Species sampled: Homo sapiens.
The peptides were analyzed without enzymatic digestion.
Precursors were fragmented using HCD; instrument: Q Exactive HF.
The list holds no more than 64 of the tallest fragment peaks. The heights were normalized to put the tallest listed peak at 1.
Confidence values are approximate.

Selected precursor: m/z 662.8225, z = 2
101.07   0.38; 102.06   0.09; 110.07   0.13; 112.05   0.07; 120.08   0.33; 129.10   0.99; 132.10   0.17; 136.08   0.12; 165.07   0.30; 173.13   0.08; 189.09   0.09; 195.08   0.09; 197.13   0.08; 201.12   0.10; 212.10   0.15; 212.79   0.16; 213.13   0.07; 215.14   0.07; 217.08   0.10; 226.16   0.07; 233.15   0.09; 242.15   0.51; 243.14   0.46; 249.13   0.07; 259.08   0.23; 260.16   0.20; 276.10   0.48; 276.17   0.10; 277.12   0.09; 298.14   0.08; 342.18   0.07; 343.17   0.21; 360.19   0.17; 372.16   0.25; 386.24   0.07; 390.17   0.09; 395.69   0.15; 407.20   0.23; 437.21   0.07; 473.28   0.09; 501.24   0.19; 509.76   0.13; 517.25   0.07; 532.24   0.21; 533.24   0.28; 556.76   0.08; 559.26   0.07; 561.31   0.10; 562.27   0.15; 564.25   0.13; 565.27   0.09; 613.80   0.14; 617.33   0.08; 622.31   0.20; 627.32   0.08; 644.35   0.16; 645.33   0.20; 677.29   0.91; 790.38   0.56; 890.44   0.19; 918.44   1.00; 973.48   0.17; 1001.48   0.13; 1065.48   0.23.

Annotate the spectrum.
mz,ion
101.07,imm. Q
102.06,imm. E
120.08,imm. F
132.10,y1
242.15,y2-H2O
243.14,y2-NH3
260.16,y2
390.17,y3-NH3
395.69,b6^2
407.20,y3
517.25,y4-H2O
533.24,b8^2
562.27,b4
677.29,b5
790.38,b6
890.44,a7
918.44,b7
1001.48,b8-CH4SO
1065.48,b8

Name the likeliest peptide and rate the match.
REFEDLQM[Oxidation]QL (confidence 99%)